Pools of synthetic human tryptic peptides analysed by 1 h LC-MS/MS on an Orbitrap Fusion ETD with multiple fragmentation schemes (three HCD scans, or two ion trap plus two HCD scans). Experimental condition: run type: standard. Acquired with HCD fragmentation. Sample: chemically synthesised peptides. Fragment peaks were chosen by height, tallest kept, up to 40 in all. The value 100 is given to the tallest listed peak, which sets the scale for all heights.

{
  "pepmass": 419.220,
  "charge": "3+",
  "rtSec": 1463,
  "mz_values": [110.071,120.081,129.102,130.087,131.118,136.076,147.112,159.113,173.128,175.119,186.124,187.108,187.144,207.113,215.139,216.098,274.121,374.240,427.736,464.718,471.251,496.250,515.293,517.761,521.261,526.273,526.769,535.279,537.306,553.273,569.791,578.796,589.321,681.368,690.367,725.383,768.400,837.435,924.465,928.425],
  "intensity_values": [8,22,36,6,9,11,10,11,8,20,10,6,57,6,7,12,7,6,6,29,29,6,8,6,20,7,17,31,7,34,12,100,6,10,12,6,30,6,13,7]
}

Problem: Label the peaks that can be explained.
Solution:
175.119	y1
427.736	y6++
471.251	y7++
535.279	y8++
578.796	y9++
187.108	b2
589.321	y4-NH3
690.367	y5-NH3
837.435	y6-NH3
924.465	y7-NH3
526.273	y8-H2O++
526.769	y8-NH3++
569.791	y9-H2O++
159.113	a2
216.098	int SQ
120.081	imm. F

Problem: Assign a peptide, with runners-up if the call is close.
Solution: VSQSFTQRFR
Certainty: 0.90
Probably co-isolated: TLLC(cam)SKGSSFR [z=3] - b2 215.139, y4 496.250, y5 553.273, y6 681.368, y7 768.400, y8 928.425